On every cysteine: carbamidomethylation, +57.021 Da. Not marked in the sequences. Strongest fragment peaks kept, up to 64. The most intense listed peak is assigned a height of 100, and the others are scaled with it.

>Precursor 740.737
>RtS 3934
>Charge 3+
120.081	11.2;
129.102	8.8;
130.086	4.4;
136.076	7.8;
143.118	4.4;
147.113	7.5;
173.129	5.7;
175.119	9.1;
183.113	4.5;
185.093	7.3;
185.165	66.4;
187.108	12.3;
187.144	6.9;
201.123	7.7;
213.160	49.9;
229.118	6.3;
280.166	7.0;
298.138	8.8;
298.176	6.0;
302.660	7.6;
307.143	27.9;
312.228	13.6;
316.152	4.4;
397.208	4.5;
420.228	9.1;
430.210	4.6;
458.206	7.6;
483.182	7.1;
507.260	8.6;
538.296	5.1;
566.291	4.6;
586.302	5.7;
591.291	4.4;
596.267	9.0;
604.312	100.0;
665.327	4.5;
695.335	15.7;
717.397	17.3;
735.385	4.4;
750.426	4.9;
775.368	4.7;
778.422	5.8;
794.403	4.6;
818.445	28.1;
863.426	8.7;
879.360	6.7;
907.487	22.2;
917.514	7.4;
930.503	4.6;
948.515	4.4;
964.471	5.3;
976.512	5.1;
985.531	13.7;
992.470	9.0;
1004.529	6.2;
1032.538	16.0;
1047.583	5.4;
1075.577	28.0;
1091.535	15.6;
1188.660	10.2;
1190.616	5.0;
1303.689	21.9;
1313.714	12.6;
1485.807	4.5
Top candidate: LVVLTDHEPAIDVTLPSLCK (0.99)
Intensity explained: 74%
Assignments: 129.10 = y(1)-H2O | 130.09 = y(1)-NH3 | 147.11 = y(1) | 173.13 = internal VT-CO | 183.11 = internal VT-H2O | 185.09 = internal PS | 185.17 = a(2) | 201.12 = internal VT | 213.16 = b(2) | 229.12 = internal ID | 280.17 = internal LPS-H2O | 298.14 = internal EPA | 298.18 = internal LPS | 302.66 = y(5)++ | 307.14 = y(2) | 312.23 = b(3) | 316.15 = internal DVT | 397.21 = internal PAID | 420.23 = y(3) | 458.21 = internal PSLC | 483.18 = internal TDHE | 507.26 = y(4) | 538.30 = b(10)++ | 586.30 = y(5)-H2O | 604.31 = y(5) | 717.40 = y(6) | 818.45 = y(7) | 907.49 = b(8) | 917.51 = y(8) | 1032.54 = y(9) | 1047.58 = a(10) | 1075.58 = b(10) | 1188.66 = b(11) | 1303.69 = b(12) | 1313.71 = y(12) | 1485.81 = b(14)-H2O

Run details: The sample: organism: Metallosphaera javensis; material: whole cells; treatment: none (host monoculture). Proteolysis was carried out with trypsin. Acquired on Orbitrap Exploris 480 with HCD.